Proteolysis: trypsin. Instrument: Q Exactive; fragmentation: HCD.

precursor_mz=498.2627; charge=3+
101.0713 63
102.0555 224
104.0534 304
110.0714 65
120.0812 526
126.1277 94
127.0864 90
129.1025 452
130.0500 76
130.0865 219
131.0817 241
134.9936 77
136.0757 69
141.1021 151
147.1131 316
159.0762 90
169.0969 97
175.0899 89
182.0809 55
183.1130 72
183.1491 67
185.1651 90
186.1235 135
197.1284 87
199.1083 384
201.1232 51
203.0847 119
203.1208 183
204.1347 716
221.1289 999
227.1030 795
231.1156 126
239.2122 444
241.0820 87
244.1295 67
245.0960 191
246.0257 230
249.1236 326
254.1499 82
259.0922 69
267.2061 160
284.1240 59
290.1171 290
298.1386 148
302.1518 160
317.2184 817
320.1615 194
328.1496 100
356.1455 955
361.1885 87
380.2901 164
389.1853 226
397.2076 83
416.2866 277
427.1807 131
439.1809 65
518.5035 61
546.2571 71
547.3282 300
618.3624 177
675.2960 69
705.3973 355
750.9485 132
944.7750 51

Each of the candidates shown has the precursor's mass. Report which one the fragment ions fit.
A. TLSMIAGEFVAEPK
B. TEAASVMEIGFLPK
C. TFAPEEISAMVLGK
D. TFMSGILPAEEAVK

Candidate C. The b and y ions that match come to 1 for A, 1 for B, 11 for C and 3 for D.

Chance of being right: 0.99
Marked peaks: 147.1131 (y1), 204.1347 (y2), 317.2184 (y3), 416.2866 (y4), 547.3282 (y5), 618.3624 (y6), 705.3973 (y7), 249.1236 (b2), 320.1615 (b3), 546.2571 (b5), 675.2960 (b6), 129.1025 (y1-H2O), 130.0865 (y1-NH3), 186.1235 (y2-H2O), 231.1156 (b2-H2O), 302.1518 (b3-H2O), 221.1289 (a2), 131.0817 (internal SA-CO), 141.1021 (internal AP-CO), 159.0762 (internal SA), 169.0969 (internal AP), 175.0899 (internal AM-CO), 183.1130 (internal IS-H2O), 199.1083 (internal PE-CO), 201.1232 (internal IS), 203.0847 (internal AM), 227.1030 (internal PE), 241.0820 (internal EE-H2O), 259.0922 (internal EE), 290.1171 (internal SAM), 298.1386 (internal APE), 356.1455 (internal PEE), 389.1853 (internal SAMV), 427.1807 (internal APEE), 102.0555 (imm E), 104.0534 (imm M), 120.0812 (imm F)